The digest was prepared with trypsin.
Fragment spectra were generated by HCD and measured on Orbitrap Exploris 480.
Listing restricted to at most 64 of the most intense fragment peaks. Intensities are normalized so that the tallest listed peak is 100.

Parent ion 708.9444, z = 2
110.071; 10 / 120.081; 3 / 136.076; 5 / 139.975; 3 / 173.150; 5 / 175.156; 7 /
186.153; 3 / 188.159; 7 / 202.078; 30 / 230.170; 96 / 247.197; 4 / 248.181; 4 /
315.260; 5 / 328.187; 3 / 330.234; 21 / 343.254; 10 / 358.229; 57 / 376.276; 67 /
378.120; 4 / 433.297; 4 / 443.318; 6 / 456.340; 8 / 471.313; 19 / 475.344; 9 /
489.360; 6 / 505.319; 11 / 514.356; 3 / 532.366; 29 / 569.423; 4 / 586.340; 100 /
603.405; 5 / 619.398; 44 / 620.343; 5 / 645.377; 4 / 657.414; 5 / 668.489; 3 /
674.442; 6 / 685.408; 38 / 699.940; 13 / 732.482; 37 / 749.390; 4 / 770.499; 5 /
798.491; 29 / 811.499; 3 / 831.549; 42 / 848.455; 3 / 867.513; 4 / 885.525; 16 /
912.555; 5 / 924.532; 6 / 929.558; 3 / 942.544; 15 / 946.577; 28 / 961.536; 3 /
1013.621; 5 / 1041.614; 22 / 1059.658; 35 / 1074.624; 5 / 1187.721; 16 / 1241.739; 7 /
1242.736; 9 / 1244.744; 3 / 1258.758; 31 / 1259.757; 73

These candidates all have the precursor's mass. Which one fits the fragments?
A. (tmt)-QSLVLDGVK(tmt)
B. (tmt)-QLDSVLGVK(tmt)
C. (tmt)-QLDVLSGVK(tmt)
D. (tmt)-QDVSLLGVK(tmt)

Option C: (tmt)-QLDVLSGVK(tmt).

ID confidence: 99%
Matched peaks:
230.170  intact tag
328.187  int. LDV
330.234  a1
358.229  b1
376.276  y1
443.318  a2
471.313  b2
475.344  y2
514.356  y3-H2O
532.366  y3
586.340  b3
619.398  y4
657.414  a4
685.408  b4
699.940  prec-H2O++
732.482  y5
770.499  a5
798.491  b5
831.549  y6
867.513  b6-H2O
885.525  b6
924.532  b7-H2O
929.558  y7-NH3
942.544  b7
946.577  y7
1013.621  a8
1041.614  b8
1059.658  y8